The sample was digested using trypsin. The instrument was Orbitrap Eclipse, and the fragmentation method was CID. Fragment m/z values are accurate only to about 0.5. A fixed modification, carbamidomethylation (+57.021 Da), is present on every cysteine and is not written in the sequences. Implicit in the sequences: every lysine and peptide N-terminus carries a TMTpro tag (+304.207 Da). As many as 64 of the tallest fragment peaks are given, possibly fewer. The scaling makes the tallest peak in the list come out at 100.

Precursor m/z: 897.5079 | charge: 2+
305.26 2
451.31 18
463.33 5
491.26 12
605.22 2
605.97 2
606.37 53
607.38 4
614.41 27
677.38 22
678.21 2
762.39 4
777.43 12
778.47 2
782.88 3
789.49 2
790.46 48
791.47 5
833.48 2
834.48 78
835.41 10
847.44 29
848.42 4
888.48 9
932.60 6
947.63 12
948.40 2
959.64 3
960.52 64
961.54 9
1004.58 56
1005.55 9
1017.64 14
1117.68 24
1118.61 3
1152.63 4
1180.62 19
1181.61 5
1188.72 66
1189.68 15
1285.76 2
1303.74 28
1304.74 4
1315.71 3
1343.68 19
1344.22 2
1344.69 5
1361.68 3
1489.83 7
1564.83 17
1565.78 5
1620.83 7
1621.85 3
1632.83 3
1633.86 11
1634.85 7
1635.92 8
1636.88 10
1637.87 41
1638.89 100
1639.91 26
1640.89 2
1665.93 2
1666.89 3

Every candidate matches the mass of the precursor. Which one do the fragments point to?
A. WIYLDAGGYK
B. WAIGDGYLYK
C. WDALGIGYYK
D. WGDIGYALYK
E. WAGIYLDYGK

Chosen: C (WDALGIGYYK). The number of matched b and y ions is 6 for A, 8 for B, 18 for C, 8 for D and 4 for E.

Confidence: high
Ions assigned: 834.48 = y4; 1188.72 = y8; 960.52 = b6; 1004.58 = y6; 606.37 = b2; 790.46 = b4; 847.44 = b5; 1303.74 = y9; 614.41 = y2; 1117.68 = y7; 677.38 = b3; 1343.68 = b9; 1180.62 = b8; 451.31 = y1; 1189.68 = y8 iso1; 1017.64 = b7; 491.26 = b1; 947.63 = y5; 777.43 = y3; 835.41 = y4 iso1; 961.54 = b6 iso1; 1005.55 = y6 iso1; 888.48 = prec-H2O^2+; 932.60 = a6; 463.33 = a1; 791.47 = b4 iso1; 1181.61 = b8 iso1; 848.42 = b5 iso1; 1304.74 = y9 iso1; 762.39 = a4; 1152.63 = a8; 607.38 = b2 iso1; 1118.61 = y7 iso1; 1315.71 = a9; 778.47 = y3 iso1; 678.21 = b3 iso1; 1285.76 = y9-H2O